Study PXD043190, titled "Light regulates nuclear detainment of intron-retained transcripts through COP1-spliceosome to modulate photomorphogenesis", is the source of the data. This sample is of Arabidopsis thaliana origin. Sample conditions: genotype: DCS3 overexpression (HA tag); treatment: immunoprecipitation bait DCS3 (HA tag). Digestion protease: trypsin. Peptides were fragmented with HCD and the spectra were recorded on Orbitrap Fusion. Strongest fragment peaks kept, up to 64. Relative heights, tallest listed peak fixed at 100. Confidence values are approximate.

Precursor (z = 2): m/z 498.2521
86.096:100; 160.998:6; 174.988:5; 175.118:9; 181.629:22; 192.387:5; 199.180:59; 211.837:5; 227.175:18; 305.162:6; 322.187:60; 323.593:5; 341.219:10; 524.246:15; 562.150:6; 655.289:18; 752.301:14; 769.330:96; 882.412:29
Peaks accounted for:
175.118	y1 +R
322.187	y2 +F
524.246	y4 +SD
655.289	y5 +M
769.330	y6 +N
882.412	y7 +L
227.175	b2 +IL
341.219	b3 +N
305.162	y2-17
752.301	y6-17
199.180	a2
86.096	L/I immonium
Candidate: ILNMSDFR
Confidence: very high
Close rivals: none
Modified residues: none | Intensity explained: 89% | Bond coverage: 6 of 7 | Measured neutral mass: 994.490 Da